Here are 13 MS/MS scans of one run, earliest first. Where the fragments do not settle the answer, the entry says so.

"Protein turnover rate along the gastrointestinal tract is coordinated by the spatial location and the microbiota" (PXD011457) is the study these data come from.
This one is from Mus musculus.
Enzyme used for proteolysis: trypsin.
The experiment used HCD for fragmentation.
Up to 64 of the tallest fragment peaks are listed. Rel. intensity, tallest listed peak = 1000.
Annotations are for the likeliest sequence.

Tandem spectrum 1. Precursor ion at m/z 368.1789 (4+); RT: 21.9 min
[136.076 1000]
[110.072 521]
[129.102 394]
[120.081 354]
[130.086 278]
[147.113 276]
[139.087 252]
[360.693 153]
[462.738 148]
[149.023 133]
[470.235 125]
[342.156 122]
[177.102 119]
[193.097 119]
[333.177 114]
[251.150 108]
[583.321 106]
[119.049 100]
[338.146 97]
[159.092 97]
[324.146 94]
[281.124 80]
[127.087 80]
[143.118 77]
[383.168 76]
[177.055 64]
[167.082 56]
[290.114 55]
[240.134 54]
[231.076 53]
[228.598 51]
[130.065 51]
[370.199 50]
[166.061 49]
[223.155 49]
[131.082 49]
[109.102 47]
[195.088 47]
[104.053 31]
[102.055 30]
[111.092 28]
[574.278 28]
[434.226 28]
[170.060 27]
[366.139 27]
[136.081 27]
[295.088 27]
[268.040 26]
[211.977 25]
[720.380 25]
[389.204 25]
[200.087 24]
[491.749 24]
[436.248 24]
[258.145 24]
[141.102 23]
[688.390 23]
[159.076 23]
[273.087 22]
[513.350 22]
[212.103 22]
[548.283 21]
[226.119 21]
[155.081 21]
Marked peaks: 102.06 immonium E | 110.07 immonium H | 120.08 immonium F | 129.10 y1-H2O | 130.09 y1-NH3 | 136.08 immonium Y | 147.11 y1 | 195.09 HG internal | 212.10 b2 | 223.16 HL-CO internal | 251.15 HL internal | 258.15 y2-H2O | 333.18 y3 | 342.16 GFH internal | 360.69 y6 2+ | 366.14 b4-NH3 | 383.17 b4 | 434.23 y7 2+ | 462.74 y8 2+ | 470.24 y4 | 583.32 y5 | 720.38 y6
Peptide matches:
1. [Carbamidomethyl]-GPNGYGFHLHGEK: 70%
Precursor neutral mass: 1468.686 Da

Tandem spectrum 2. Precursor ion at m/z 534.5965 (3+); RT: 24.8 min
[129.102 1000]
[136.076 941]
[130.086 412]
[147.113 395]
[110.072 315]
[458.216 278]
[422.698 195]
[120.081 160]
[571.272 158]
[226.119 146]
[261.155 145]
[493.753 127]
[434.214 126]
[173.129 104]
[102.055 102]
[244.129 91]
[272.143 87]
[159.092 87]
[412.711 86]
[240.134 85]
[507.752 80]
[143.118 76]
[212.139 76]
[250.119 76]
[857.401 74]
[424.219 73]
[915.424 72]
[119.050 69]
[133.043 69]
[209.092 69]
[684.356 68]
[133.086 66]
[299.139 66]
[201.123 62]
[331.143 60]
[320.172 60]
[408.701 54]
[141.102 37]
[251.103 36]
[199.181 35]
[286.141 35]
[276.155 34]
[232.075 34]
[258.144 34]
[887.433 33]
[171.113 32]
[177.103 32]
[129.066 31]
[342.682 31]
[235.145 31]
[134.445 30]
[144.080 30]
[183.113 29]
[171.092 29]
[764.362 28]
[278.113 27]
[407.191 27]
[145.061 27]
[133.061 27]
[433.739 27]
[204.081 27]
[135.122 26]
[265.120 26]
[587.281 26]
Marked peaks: 110.07 immonium H | 129.10 y1-H2O | 130.09 y1-NH3 | 133.04 immonium C(cam) | 136.08 immonium Y | 143.12 AV-CO internal | 147.11 y1 | 171.11 AV internal | 204.08 C[Carbamidomethyl]A-CO internal | 232.08 C[Carbamidomethyl]A internal | 244.13 y2-NH3 | 250.12 a2 | 261.16 y2 | 278.11 b2 | 286.14 b4 2+ | 320.17 YR internal | 331.14 C[Carbamidomethyl]AV internal | 342.68 b5 2+ | 407.19 y3-NH3 | 422.70 b6 2+ | 424.22 y3 | 434.21 b3 | 458.22 b7 2+ | 507.75 b8 2+ | 571.27 b4 | 587.28 y4 | 684.36 b5 | 887.43 a7 | 915.42 b7
Peptide matches:
1. NYRHLC[Carbamidomethyl]AVYYNK picked at isotope +1: 99%
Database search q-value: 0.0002 | Precursor neutral mass: 1600.768 Da (M+1 peak)

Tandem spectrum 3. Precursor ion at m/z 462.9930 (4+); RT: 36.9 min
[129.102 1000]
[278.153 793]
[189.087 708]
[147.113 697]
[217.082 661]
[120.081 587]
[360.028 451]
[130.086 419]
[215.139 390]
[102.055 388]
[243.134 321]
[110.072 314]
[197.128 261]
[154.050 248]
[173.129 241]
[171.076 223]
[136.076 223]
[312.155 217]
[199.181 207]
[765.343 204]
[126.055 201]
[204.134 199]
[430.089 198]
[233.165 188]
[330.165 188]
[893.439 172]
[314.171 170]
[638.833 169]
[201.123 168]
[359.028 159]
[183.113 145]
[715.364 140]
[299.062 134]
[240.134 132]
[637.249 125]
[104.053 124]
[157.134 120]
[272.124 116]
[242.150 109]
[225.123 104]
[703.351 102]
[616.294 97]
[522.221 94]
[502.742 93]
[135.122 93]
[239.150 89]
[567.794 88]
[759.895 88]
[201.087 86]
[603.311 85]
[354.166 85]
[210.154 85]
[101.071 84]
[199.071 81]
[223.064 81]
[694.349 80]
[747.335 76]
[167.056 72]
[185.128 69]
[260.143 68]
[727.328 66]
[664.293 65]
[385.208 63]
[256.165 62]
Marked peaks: 101.07 immonium Q | 102.06 immonium E | 104.05 immonium M | 129.10 y1-H2O | 130.09 y1-NH3 | 147.11 y1 | 173.13 a2 | 183.11 b2-H2O | 201.12 b2 | 256.17 AAL internal | 260.14 y2-H2O | 272.12 EAA internal | 278.15 y2 | 312.16 b3-H2O | 314.17 LEA internal | 330.17 b3 | 385.21 LEAA internal | 502.74 y8-NH3 2+ | 522.22 y4 | 567.79 y9 2+ | 603.31 y10 2+ | 637.25 y5 | 638.83 y11 2+ | 694.35 y12-H2O 2+ | 703.35 y12 2+ | 747.34 y6-H2O | 759.90 y13 2+ | 765.34 y6 | 893.44 y7
Peptide matches:
1. ISELEAALQKKDEDMK picked at isotope +1: 99%
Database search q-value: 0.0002 | Precursor neutral mass: 1847.943 Da (M+1 peak)

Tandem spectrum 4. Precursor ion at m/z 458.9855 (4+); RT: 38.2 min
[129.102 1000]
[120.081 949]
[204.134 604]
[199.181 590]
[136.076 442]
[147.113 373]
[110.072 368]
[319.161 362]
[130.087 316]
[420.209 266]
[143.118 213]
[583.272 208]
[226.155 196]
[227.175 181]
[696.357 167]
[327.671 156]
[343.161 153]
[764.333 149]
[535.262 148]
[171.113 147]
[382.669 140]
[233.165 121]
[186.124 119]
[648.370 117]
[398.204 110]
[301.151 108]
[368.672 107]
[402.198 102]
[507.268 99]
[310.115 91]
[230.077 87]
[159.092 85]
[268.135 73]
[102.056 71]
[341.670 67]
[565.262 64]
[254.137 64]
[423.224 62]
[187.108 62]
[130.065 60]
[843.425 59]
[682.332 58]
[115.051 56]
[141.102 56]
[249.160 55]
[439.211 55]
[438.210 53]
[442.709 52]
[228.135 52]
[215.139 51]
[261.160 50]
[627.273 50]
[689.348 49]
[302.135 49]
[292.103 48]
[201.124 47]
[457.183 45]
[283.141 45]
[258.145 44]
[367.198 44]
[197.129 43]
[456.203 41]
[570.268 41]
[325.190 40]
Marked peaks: 110.07 immonium H | 115.05 GG internal | 120.08 immonium F | 129.10 y1-H2O | 130.09 y1-NH3 | 136.08 immonium Y | 143.12 LG-CO internal | 147.11 y1 | 171.11 LG internal | 186.12 y2-H2O | 187.11 y2-NH3 | 199.18 a2 | 204.13 y2 | 226.16 PK internal | 227.18 b2 | 228.14 LGG internal | 230.08 GGD internal | 233.17 FL-CO internal | 261.16 FL internal | 301.15 y3-H2O | 302.14 y3-NH3 | 310.12 GDH internal | 319.16 y3 | 343.16 LGGD internal | 398.20 GDPK internal | 402.20 y4-H2O | 420.21 y4 | 438.21 KGDH internal | 457.18 GDHF internal | 535.26 PKGDH internal | 565.26 y5-H2O | 583.27 y5 | 682.33 PKGDHF internal | 689.35 y12 2+ | 696.36 y6 | 843.43 y7
Peptide matches:
1. ILGGDPKGDHFLYTN[Deamidated]GK: 99%
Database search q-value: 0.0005 | Precursor neutral mass: 1831.913 Da

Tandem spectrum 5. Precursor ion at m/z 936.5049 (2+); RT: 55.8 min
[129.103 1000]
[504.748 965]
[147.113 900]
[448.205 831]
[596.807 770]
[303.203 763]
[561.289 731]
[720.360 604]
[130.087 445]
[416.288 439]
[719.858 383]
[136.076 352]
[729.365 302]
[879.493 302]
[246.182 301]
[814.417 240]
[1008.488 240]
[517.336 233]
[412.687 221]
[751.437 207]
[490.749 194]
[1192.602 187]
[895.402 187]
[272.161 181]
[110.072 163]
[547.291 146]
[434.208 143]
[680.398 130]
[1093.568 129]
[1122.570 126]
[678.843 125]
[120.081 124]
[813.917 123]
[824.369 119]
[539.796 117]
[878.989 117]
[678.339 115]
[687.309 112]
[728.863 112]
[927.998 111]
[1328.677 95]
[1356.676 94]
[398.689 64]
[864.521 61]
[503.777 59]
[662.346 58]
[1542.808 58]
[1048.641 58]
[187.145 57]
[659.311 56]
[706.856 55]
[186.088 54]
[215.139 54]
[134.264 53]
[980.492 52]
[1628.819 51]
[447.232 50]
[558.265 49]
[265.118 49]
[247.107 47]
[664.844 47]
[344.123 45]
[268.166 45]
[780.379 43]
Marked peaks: 110.07 immonium H | 129.10 y1-H2O | 130.09 y1-NH3 | 136.08 immonium Y | 147.11 y1 | 186.09 GQ internal | 187.15 TL-CO internal | 215.14 TL internal | 246.18 y2 | 247.11 YT-H2O internal | 265.12 YT internal | 272.16 TLG internal | 303.20 y3 | 416.29 y4 | 448.21 b8 2+ | 504.75 b9 2+ | 517.34 y5 | 558.27 b5 | 561.29 b10 2+ | 596.81 b11 2+ | 659.31 a6 | 678.34 b12 2+ | 678.84 b12 2+ iso1 | 680.40 y6 | 687.31 b6 | 719.86 b13-H2O 2+ | 720.36 b13-H2O 2+ iso1 | 728.86 b13 2+ | 751.44 y7 | 813.92 b15 2+ | 814.42 b15 2+ iso1 | 824.37 b7 | 864.52 y8 | 878.99 y16 2+ | 895.40 b8 | 928.00 p-NH3 2+ | 980.49 a9 | 1008.49 b9 | 1048.64 y10 | 1192.60 b11
Peptide matches:
1. N[Deamidated]GQTREHALLAYTLGVK: 98%
Precursor neutral mass: 1870.995 Da

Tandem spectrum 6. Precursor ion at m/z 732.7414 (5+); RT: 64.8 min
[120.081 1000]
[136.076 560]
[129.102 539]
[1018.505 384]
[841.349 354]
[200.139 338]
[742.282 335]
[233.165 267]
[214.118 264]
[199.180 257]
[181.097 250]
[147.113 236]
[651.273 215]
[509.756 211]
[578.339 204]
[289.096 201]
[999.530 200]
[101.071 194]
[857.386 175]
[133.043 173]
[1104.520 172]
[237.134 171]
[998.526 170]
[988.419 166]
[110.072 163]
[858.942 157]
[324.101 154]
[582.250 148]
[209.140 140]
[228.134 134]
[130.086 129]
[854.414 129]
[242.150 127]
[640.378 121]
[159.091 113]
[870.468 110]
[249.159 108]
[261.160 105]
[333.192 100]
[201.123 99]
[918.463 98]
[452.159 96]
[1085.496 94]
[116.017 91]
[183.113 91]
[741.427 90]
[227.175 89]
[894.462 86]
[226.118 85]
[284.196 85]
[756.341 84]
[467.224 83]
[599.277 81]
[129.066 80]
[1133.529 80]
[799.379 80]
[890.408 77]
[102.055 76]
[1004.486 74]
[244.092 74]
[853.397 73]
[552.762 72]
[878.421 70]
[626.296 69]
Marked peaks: 101.07 immonium Q | 102.06 immonium E | 110.07 immonium H | 120.08 immonium F | 129.10 y1-H2O | 130.09 y1-NH3 | 133.04 immonium C(cam) | 136.08 immonium Y | 147.11 y1 | 159.09 immonium W | 183.11 VT-H2O internal | 200.14 QV-CO internal | 201.12 VT internal | 209.14 a2 | 228.13 QV internal | 233.17 FI-CO internal | 237.13 b2 | 261.16 FI internal | 289.10 C[Carbamidomethyl]Q internal | 324.10 YC[Carbamidomethyl] internal | 452.16 YC[Carbamidomethyl]Q internal | 467.22 b4 | 509.76 y8 2+ | 578.34 y4 | 582.25 b5 | 742.28 b6 | 841.35 b7 | 853.40 y20 3+ | 854.41 y13 2+ | 918.46 y14 2+ | 988.42 b8 | 1004.49 y16 2+ | 1018.51 y8 | 1133.53 y9
Peptide matches:
1. HVTEDC[Carbamidomethyl]VFIYC[Carbamidomethyl]QVGDKPYWKDPNNDFRQK picked at isotope +1: 85%
2. HVTEDC[Carbamidomethyl]VFIYC[Carbamidomethyl]Q[Deamidated]VGDKPYWKDPNNDFRQK: 15%
The extra dalton could be deamidation or an isotope peak.
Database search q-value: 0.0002 | Precursor neutral mass: 3658.671 Da (M+1 peak)

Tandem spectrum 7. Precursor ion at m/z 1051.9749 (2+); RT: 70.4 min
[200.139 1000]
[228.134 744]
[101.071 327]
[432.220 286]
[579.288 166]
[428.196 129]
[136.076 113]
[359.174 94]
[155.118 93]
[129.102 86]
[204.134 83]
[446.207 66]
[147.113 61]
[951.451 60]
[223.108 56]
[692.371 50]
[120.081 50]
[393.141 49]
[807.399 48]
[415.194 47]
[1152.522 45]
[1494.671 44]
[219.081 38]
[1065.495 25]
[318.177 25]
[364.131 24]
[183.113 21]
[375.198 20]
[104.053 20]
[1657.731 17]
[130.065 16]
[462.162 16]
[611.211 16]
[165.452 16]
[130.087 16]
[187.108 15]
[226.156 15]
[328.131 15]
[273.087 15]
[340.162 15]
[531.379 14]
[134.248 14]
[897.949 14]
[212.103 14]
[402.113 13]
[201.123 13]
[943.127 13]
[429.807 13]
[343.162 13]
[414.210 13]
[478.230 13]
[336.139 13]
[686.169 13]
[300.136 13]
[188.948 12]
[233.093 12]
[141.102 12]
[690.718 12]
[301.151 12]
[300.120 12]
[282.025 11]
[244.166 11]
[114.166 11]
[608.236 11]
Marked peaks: 101.07 a1 | 104.05 immonium M | 120.08 immonium F | 129.10 y1-H2O | 130.09 y1-NH3 | 136.08 immonium Y | 147.11 y1 | 183.11 LS-H2O internal | 187.11 y2-NH3 | 200.14 a2 | 201.12 LS internal | 204.13 y2 | 219.08 MS internal | 228.13 b2 | 301.15 y3-NH3 | 318.18 y3 | 343.16 GGDL internal | 359.17 b3 | 375.20 y4 | 393.14 YGGD internal | 415.19 y5-NH3 | 428.20 b4-H2O | 432.22 y5 | 446.21 b4 | 579.29 y6 | 692.37 y7 | 807.40 y8 | 951.45 y10 | 1065.50 y11 | 1152.52 y12 | 1494.67 y16 | 1657.73 y17
Peptide matches:
1. [Carbamidomethyl]-AVMSYGGDLSNGSDLFGGNGK: 75%
Precursor neutral mass: 2101.935 Da

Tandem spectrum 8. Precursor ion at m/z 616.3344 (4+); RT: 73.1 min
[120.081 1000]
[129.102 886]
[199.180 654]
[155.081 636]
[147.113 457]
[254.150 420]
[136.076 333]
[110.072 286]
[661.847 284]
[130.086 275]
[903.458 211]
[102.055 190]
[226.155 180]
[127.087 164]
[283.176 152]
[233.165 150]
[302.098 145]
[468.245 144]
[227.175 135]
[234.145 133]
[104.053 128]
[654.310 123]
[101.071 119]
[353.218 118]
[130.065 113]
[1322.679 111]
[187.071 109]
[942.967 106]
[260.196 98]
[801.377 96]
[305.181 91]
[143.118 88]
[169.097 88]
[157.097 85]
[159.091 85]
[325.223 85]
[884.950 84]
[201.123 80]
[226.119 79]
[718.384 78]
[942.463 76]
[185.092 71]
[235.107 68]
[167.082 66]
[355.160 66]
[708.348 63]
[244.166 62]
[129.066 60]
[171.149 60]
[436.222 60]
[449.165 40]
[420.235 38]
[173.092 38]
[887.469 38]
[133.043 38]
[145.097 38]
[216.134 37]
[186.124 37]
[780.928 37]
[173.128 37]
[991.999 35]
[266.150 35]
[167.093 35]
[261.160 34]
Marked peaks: 101.07 immonium Q | 102.06 immonium E | 104.05 immonium M | 110.07 immonium H | 120.08 immonium F | 127.09 PG-CO internal | 129.10 y1-H2O | 130.09 y1-NH3 | 147.11 y1 | 155.08 PG internal | 157.10 GV internal | 187.07 GE internal | 199.18 a2 | 216.13 y2-H2O | 226.12 PQ internal | 226.16 PK internal | 227.18 b2 | 233.17 FL-CO internal | 234.15 y2 | 254.15 PGV internal | 261.16 FL internal | 266.15 y5-H2O 2+ | 302.10 DGE internal | 305.18 y3 | 353.22 PGVV internal | 355.16 PQE internal | 420.24 PKH[Carbamidomethyl] internal | 436.22 y4 | 449.17 DGEF internal | 468.25 PQEL internal | 661.85 y11 2+ | 718.38 y12 2+ | 884.95 y15 2+ | 903.46 y8 | 942.46 y16 2+ | 942.97 y16 2+ iso1 | 992.00 y17 2+ | 1322.68 y11
Peptide matches:
1. IIPGVVDGEFLPKH[Carbamidomethyl]PQELMASK: 50%
2. IIPGVVDGEFLPK[Carbamidomethyl]HPQELMASK: 25%
Too few site-determining ions to place the modification firmly.
Precursor neutral mass: 2461.308 Da

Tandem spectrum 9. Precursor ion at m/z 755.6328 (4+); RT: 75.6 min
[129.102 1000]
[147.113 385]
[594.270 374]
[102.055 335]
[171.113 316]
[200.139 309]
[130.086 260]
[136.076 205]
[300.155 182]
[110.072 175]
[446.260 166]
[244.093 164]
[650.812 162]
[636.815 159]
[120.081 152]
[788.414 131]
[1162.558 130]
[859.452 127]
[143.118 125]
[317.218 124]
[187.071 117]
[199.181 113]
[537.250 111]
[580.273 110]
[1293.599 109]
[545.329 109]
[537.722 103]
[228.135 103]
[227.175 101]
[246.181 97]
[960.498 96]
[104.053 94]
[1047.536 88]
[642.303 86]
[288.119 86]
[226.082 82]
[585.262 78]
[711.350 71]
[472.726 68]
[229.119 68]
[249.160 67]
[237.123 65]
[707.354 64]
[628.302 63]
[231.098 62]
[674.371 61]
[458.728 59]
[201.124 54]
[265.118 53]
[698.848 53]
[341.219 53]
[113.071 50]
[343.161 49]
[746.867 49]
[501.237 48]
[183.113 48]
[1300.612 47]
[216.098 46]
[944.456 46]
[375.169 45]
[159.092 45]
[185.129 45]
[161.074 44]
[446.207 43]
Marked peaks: 102.06 immonium E | 104.05 immonium M | 110.07 immonium H | 129.10 y1-H2O | 130.09 y1-NH3 | 136.08 immonium Y | 143.12 a2 | 147.11 y1 | 171.11 b2 | 185.13 IA internal | 187.07 GE internal | 199.18 II-CO internal | 200.14 AK internal | 201.12 EV-CO internal | 216.10 EN-CO internal | 226.08 EN-H2O internal | 227.18 II internal | 228.14 NI internal | 229.12 EV internal | 231.10 ET internal | 237.12 TY-CO internal | 244.09 EN internal | 246.18 y2 | 265.12 TY internal | 288.12 GET internal | 300.16 b3 | 317.22 y3 | 341.22 NII internal | 343.16 NEV internal | 375.17 KMD internal | 446.21 AKMD internal | 446.26 y4 | 472.73 b8 2+ | 537.25 b9 2+ | 545.33 y5 | 585.26 b10-H2O 2+ | 594.27 b10 2+ | 642.30 b11-NH3 2+ | 650.81 b11 2+ | 674.37 y6 | 707.35 b12 2+ | 711.35 y13 2+ | 746.87 y14 2+ | 788.41 y7 | 859.45 y8 | 944.46 b8 | 960.50 y9 | 1047.54 y10 | 1162.56 y11 | 1293.60 y12 | 1300.61 b11
Peptide matches:
1. LGETYKDHENIIIAKMDSTANEVEAVK picked at isotope +1: 99%
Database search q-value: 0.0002 | Precursor neutral mass: 3018.502 Da (M+1 peak)

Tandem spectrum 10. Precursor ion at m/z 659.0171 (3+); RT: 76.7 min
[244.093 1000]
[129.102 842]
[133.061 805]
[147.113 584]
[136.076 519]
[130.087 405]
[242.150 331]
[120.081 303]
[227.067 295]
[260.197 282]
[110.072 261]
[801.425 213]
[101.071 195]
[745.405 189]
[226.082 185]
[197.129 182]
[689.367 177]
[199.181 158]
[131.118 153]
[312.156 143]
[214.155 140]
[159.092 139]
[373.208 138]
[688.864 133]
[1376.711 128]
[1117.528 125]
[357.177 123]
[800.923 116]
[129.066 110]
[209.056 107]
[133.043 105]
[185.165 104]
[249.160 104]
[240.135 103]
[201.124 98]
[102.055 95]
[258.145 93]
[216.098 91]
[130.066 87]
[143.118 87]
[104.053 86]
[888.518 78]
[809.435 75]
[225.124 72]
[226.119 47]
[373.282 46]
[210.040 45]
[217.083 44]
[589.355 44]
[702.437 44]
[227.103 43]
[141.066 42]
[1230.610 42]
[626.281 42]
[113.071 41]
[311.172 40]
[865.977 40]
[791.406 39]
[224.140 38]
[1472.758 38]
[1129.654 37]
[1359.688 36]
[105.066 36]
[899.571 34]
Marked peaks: 101.07 immonium Q | 102.06 immonium E | 129.10 y1-H2O | 130.09 y1-NH3 | 133.04 immonium C(cam) | 147.11 y1 | 216.10 a2 | 226.08 b2-H2O | 227.07 b2-NH3 | 244.09 b2 | 260.20 y2 | 357.18 b3 | 373.28 y3 | 688.86 y11 2+ | 689.37 y11 2+ iso1 | 745.41 y12 2+ | 800.92 y13-NH3 2+ | 801.43 y13-NH3 2+ iso1 | 809.44 y13 2+ | 865.98 y14 2+ | 899.57 y7 | 1129.65 y9 | 1359.69 y11-NH3 | 1376.71 y11
Peptide matches:
1. DQLQLSC[Carbamidomethyl]TELRQELLK picked at isotope +1: 99%
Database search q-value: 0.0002 | Precursor neutral mass: 1974.029 Da (M+1 peak)

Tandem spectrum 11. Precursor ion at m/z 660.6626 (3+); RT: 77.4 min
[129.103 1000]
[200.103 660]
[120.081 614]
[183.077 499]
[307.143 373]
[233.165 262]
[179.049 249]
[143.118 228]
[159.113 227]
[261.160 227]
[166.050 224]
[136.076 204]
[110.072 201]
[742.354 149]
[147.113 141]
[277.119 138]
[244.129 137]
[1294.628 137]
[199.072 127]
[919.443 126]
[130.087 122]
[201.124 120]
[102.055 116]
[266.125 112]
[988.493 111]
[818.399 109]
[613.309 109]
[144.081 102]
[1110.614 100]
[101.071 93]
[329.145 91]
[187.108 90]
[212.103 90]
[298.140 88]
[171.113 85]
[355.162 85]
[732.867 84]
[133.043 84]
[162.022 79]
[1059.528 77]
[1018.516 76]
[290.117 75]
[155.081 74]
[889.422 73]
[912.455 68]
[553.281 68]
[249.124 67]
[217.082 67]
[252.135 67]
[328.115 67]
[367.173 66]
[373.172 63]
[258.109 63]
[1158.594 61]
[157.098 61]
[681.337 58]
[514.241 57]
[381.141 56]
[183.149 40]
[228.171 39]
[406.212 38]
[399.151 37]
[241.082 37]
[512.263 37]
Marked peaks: 101.07 immonium Q | 102.06 immonium E | 110.07 immonium H | 120.08 immonium F | 133.04 immonium C(cam) | 179.05 y1 | 183.08 b2-NH3 | 200.10 b2 | 244.13 SVG internal | 290.12 y2-NH3 | 307.14 y2 | 329.15 b3 | 367.17 THQ internal | 373.17 ESVG internal | 399.15 b4-NH3 | 406.21 y3 | 512.26 HQFV internal | 514.24 THQF internal | 553.28 y4 | 681.34 y5 | 732.87 y12 2+ | 818.40 y6 | 919.44 y7 | 1018.52 y8 | 1294.63 y10
Peptide matches:
1. AQESVGIFEVTHQFVKC[Carbamidomethyl] picked at isotope +1: 99%
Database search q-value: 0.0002 | Precursor neutral mass: 1978.966 Da (M+1 peak)

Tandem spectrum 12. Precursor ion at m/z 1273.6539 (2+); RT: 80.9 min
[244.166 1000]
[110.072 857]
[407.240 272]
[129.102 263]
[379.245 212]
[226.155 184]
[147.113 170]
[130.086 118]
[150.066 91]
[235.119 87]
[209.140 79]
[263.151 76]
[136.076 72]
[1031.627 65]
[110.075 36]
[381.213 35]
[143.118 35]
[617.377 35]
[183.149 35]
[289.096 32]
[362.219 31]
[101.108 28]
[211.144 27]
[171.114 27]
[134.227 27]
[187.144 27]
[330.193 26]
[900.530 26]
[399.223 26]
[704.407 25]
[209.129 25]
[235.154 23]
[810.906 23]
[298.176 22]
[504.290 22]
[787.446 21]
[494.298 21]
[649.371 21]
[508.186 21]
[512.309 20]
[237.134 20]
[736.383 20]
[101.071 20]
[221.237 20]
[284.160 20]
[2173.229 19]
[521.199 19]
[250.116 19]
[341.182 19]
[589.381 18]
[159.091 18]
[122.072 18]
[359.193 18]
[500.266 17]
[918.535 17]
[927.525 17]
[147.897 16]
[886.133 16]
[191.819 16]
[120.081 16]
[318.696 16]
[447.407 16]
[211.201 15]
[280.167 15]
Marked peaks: 101.07 immonium Q | 101.11 immonium K | 110.07 immonium H | 129.10 y1-H2O | 130.09 y1-NH3 | 136.08 immonium Y | 143.12 a2 | 147.11 y1 | 171.11 b2 | 183.15 PL-CO internal | 209.14 VH-CO internal | 211.14 PL internal | 226.16 y2-H2O | 235.12 HP internal | 237.13 VH internal | 244.17 y2 | 280.17 PLS-H2O internal | 289.10 C[Carbamidomethyl]Q internal | 298.18 PLS internal | 341.18 y3-H2O | 359.19 y3 | 379.25 a4 | 399.22 PLST internal | 407.24 b4 | 504.29 b5 | 512.31 PLSTL internal | 589.38 a6 | 617.38 b6 | 704.41 b7 | 736.38 y6 | 787.45 b8-H2O | 900.53 b9-H2O | 918.54 b9 | 1031.63 b10
Peptide matches:
1. GLVHPLSTLISSSQTC[Carbamidomethyl]QYTLDPK picked at isotope +1: 98%
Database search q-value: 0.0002 | Precursor neutral mass: 2545.293 Da (M+1 peak)

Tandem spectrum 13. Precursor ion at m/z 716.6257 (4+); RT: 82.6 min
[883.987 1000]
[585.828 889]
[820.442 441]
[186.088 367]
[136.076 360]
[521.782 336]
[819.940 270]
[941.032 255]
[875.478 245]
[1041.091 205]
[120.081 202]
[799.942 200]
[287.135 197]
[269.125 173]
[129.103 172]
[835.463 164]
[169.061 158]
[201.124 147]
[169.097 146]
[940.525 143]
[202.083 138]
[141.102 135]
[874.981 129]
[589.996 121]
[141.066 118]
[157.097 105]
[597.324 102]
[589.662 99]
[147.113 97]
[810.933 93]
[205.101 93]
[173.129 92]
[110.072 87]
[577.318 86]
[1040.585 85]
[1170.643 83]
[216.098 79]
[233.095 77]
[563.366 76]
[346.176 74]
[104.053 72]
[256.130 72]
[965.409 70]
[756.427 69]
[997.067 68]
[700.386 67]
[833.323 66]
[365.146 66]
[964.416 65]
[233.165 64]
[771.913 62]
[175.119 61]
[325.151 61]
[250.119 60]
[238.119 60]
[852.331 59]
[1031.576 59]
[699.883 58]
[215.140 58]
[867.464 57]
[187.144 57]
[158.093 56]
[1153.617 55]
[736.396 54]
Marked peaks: 104.05 immonium M | 110.07 immonium H | 120.08 immonium F | 129.10 y1-H2O | 136.08 immonium Y | 141.10 PA-CO internal | 147.11 y1 | 158.09 a2 | 169.06 b2-NH3 | 169.10 PA internal | 173.13 SL-CO internal | 186.09 b2 | 201.12 SL internal | 202.08 SN internal | 205.10 TM-CO internal | 216.10 NT internal | 233.10 TM internal | 238.12 PAS-H2O internal | 256.13 PAS internal | 269.13 b3-H2O | 287.14 b3 | 365.15 SNY internal | 563.37 y4 | 577.32 y9-NH3 2+ | 585.83 y9 2+ | 589.66 y15 3+ | 590.00 y15 3+ iso1 | 597.32 PASLLD internal | 699.88 y11 2+ | 700.39 y11 2+ iso1 | 756.43 y12 2+ | 799.94 y13 2+ | 835.46 y14 2+ | 874.98 y15-H2O 2+ | 875.48 y15-NH3 2+ | 883.99 y15 2+ | 940.53 y16 2+ | 941.03 y16 2+ iso1 | 964.42 b9-H2O | 965.41 b9-NH3 | 997.07 y17 2+ | 1031.58 y18-H2O 2+ | 1040.59 y18 2+ | 1041.09 y18 2+ iso1 | 1153.62 y9-NH3 | 1170.64 y9
Peptide matches:
1. ANTMSNYSLLPASLLDHRQGEFLRK picked at isotope +2: 98%
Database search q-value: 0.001 | Precursor neutral mass: 2862.474 Da (M+2 peak)